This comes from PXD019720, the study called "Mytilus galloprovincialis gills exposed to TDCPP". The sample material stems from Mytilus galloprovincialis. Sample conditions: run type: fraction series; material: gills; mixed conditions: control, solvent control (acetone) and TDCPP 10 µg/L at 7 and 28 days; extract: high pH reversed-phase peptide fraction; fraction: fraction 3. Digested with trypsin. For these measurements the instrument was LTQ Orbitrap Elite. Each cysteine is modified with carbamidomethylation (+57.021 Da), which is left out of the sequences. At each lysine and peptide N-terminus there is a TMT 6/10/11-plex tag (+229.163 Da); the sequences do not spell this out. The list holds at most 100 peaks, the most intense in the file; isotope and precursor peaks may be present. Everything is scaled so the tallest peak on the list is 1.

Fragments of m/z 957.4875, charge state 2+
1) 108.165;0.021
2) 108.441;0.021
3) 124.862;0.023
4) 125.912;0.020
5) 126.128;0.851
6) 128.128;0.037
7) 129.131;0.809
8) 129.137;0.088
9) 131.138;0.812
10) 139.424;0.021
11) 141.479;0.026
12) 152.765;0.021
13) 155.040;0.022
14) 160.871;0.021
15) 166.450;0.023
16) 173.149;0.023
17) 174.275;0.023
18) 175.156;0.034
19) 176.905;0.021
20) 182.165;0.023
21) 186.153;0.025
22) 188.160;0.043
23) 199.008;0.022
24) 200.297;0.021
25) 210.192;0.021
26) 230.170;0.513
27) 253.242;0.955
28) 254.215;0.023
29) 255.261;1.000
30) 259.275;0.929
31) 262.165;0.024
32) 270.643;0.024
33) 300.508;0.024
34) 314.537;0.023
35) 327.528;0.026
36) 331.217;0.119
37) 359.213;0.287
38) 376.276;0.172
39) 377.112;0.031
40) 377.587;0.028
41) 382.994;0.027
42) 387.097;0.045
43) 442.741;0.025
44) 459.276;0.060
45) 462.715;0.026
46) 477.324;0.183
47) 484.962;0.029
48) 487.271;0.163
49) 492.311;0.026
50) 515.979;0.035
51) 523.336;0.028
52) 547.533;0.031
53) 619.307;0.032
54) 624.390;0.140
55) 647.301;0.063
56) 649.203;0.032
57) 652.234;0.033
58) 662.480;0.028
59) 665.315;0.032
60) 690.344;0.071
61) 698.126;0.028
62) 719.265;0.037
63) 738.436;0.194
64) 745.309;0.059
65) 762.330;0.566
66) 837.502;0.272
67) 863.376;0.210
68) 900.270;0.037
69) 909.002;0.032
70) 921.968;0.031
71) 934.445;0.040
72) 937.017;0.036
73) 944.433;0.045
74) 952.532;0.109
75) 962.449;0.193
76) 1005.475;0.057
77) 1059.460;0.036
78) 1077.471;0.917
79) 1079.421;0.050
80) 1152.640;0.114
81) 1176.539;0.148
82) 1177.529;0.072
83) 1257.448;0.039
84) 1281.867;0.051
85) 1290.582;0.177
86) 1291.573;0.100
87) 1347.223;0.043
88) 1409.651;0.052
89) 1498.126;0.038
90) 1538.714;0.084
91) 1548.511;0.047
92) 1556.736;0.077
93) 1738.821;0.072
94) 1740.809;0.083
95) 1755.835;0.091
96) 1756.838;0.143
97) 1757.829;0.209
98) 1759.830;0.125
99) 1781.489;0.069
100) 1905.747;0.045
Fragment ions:
126.128  reporter ion
128.128  reporter ion
129.131  reporter ion
129.137  reporter ion
131.138  reporter ion
230.170  cleaved tag
331.217  a(1)
359.213  b(1)
376.276  y(1)
377.112  int. CDT
459.276  a(2)
477.324  y(2)
487.271  b(2)
619.307  a(3)
624.390  y(3)
647.301  b(3)
738.436  y(4)
745.309  b(4)-NH3
762.330  b(4)
837.502  y(5)
863.376  b(5)
934.445  a(6)
944.433  b(6)-H2O
952.532  y(6)
962.449  b(6)
1059.460  b(7)-H2O
1077.471  b(7)
1152.640  y(8)
1176.539  b(8)
1290.582  b(9)
Top candidate: EQCDTVDVNFTK
Assignment confidence: confident
PTMs: only the fixed ones
Monoisotopic mass: 1912.9606 Da
Mass error: -0.1 ppm
Protein match: Tektin (MGAL_10B089700, A0A8B6FPY5)
Residues: 297-308